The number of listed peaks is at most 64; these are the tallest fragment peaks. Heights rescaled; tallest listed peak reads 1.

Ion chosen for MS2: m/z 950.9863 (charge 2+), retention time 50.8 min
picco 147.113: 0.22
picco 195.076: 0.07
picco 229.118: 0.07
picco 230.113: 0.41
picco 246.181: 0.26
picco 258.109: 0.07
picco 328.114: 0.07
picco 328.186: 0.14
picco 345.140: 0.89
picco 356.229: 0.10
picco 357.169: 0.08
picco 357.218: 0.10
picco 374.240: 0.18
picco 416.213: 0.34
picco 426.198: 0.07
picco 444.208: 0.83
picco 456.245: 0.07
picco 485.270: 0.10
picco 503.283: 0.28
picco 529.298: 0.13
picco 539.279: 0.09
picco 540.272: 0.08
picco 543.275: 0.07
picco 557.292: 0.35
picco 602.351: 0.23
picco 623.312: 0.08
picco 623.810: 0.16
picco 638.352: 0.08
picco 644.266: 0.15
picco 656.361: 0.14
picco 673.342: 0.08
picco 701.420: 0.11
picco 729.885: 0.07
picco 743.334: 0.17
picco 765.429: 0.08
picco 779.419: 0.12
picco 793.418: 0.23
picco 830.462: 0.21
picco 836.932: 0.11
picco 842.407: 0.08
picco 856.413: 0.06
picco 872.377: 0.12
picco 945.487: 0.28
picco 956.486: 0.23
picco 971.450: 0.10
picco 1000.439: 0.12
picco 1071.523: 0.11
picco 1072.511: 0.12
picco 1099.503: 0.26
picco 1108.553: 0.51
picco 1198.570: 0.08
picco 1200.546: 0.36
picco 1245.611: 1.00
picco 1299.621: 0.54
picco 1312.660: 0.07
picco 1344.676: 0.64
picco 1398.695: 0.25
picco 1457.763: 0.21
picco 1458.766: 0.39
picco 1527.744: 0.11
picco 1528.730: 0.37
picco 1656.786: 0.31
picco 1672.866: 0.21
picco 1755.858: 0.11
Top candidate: TQDVIVHYDEVVEQVK (confidence 99%)
PTMs: none | Molecular formula: C84H133N21O29 | Calculated monoisotopic mass: 1899.9578 Da | From protein: Uncharacterized protein (SMACR_05521, A0A8S8ZW50) | Protein's organism: Sordaria macrospora | Measured neutral mass: 1899.958 Da
Annotation: 1245.611 y10, 345.140 b3, 444.208 b4, 1344.676 y11, 1299.621 b11, 1108.553 y9, 230.113 b2, 1200.546 b10, 557.292 b5, 416.213 a4, 945.487 y8, 503.283 y4, 246.181 y2, 1398.695 b12, 793.418 b7, 602.351 y5, 956.486 b8, 147.113 y1, 1457.763 y12, 830.462 y7, 374.240 y3, 656.361 b6, 328.186 int DVI, 529.298 a5, 701.420 y6, 1527.744 b13, 485.270 y4-H2O, 356.229 y3-H2O, 539.279 b5-H2O, 623.312 y10 2+, 765.429 a7, 638.352 b6-H2O, 426.198 b4-H2O, 456.245 int QDVI, 229.118 int EV, 328.114 b3-NH3, 258.109 int EQ

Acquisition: Sample from Sordaria macrospora. Recorded for this sample: strain: R19027 (wild type); genotype: wild type; genome: PRJNA391581; material: mycelium; time: 7 days; medium: BMM liquid medium; method: trypsin digestion, pH 8. Protein cleavage by trypsin.